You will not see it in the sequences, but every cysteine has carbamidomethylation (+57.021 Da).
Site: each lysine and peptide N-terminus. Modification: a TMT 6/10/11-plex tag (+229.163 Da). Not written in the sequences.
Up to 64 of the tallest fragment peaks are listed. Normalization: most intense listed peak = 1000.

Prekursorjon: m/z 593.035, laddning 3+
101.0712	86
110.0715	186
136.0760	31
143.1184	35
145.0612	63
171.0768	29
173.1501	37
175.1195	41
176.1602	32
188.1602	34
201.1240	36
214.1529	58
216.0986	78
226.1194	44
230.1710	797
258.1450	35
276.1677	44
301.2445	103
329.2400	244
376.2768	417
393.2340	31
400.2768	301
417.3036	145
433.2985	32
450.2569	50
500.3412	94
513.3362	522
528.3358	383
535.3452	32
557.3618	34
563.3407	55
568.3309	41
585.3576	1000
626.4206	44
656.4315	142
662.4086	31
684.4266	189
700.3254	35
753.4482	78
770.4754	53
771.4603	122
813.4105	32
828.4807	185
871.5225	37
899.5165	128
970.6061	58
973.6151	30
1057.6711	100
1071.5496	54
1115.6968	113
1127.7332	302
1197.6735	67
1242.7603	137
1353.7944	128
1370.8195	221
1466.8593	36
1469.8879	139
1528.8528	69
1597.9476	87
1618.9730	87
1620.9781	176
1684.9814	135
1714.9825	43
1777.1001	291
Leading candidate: YGLVGPNGKGK
Confidence: highly likely
Monoisotopic mass: 1776.0866 Da
Intensity explained: 24%
Source protein: ATP-binding cassette sub-family F member 1 (ABCF1, Q8NE71)
Protein positions: 332-342
Species: Homo sapiens
Precursor neutral mass: 1776.083 Da
Residues whose order the peaks leave open: G5-K9
Assigned peaks:
- immonium Y, 136.0760
- tag ion, 230.1710
- y1, 376.2768
- b1, 393.2340
- y2, 433.2985
- b2, 450.2569
- a3, 535.3452
- b3, 563.3407
- b4, 662.4086
- y10-NH3^2, 684.4266
- y7, 1115.6968
- prec, 1777.1001

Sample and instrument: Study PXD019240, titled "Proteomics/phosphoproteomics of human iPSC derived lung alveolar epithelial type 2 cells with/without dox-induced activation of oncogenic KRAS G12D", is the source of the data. organism=Homo sapiens. Conditions of this sample: strain: iPSC line with NKX2-1 GFP and SFTPC tdTomato reporters; material: iPSC-derived alveolar epithelial type 2 cells; genotype: doxycycline-inducible KRAS G12D in AAVS1; extract: whole proteome; tmt mix: doxycycline vs vehicle. Peptides were generated by digestion with trypsin. Spectrometer: Q Exactive HF-X. Peaks come from MaxQuant's processed lists, in which most multiply charged fragments are given as 1+.